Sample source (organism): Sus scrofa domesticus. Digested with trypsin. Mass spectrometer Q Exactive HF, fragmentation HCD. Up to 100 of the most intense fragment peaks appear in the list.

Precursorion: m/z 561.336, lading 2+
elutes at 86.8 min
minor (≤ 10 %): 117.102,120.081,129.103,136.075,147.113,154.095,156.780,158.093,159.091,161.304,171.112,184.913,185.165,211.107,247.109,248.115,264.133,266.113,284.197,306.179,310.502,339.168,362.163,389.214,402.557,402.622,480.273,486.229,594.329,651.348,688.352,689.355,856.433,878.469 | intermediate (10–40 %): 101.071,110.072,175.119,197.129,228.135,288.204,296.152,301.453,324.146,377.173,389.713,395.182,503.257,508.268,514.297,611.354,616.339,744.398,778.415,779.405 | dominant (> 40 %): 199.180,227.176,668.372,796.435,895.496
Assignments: [(175.119, "y1"), (288.204, "y2"), (514.297, "y4"), (611.354, "y5"), (306.179, "y5^2+"), (668.372, "y6"), (796.435, "y7"), (895.496, "y8"), (227.176, "b2"), (158.093, "y1-NH3"), (594.329, "y5-NH3"), (651.348, "y6-NH3"), (778.415, "y7-H2O"), (779.405, "y7-NH3"), (389.713, "y7-H2O^2+"), (878.469, "y8-NH3"), (199.180, "a2"), (228.135, "internal-VQ"), (101.071, "immonium Q")]
Likeliest peptide: LLVQGPPELR (confident)
Modifications: none; Calculated mass: 1120.6604 Da; Intensity explained: 60%; Cleavages seen: 7 of 9